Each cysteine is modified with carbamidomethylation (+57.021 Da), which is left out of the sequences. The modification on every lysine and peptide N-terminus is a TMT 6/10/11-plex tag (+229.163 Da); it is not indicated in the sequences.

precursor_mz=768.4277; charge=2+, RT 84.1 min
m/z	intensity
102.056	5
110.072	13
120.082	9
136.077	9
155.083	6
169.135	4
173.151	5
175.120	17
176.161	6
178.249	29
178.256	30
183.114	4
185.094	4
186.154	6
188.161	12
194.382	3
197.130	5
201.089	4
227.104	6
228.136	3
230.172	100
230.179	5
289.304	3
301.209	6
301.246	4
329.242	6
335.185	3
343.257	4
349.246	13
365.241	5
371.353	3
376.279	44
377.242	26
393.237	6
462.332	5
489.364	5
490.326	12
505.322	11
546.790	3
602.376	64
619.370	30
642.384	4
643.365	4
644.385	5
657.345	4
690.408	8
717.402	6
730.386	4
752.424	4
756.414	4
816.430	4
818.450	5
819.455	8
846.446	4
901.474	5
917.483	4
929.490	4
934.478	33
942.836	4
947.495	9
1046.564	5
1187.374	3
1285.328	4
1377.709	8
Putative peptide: FLEAEDPEK (99%)
PTMs: only the fixed ones
Calculated monoisotopic mass: 1534.8285 Da
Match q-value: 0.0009
Protein: ATP-dependent Clp protease proteolytic subunit 2 (clpP2, Q24S49)
Species: Desulfitobacterium hafniense
Neutral mass: 1534.841 Da
Residues whose order the peaks leave open: none
Interpreted peaks: 102.06 (E immonium); 120.08 (F immonium); 201.09 (int(EA)); 227.10 (int(PE)); 230.17 (tag ion); 349.25 (a1); 376.28 (y1); 377.24 (b1); 462.33 (a2); 490.33 (b2); 505.32 (y2); 602.38 (y3); 619.37 (b3); 690.41 (b4); 717.40 (y4); 819.46 (b5); 846.45 (y5); 917.48 (y6); 934.48 (b6)

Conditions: In terms of species, the sample is from Desulfitobacterium hafniense DCB-2. enzyme=trypsin. The spectra come from Orbitrap Fusion Lumos, and fragmentation was by HCD.